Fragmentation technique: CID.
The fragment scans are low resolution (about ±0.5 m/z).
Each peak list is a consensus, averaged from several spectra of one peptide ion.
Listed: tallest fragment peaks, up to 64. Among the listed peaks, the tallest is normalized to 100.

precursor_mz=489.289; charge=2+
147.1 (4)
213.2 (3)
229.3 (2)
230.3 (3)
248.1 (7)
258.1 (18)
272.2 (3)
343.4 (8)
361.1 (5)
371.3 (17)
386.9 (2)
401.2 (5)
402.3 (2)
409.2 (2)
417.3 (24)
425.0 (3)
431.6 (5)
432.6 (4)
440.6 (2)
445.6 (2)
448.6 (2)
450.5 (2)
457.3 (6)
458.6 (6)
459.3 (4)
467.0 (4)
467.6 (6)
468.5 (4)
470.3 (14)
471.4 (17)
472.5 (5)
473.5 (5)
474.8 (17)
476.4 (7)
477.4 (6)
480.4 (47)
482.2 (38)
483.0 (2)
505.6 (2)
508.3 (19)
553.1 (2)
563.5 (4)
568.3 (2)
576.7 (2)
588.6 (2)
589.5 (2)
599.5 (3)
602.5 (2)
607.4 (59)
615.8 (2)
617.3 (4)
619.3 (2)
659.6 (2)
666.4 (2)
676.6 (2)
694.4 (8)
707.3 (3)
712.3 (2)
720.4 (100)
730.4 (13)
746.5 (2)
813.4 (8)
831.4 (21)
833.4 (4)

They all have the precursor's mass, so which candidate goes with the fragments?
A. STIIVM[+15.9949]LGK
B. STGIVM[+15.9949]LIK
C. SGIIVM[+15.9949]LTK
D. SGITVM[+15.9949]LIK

Candidate C.

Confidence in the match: very high, 99%
Ion assignments: y1 +K at 147.1 | y2 +T at 248.1 | y4 +M[+15.9949]L at 508.3 | y5 +V at 607.4 | y6 +I at 720.4 | y7(2+) +I at 417.3 | b3 +SGI at 258.1 | b4 +I at 371.3 | b5 +V at 470.3 | b6 +M[+15.9949] at 617.3 | b7 +L at 730.4 | b8 +T at 831.4 | b7-H2O at 712.3 | b8-H2O at 813.4 | p-H2O(2+) at 480.4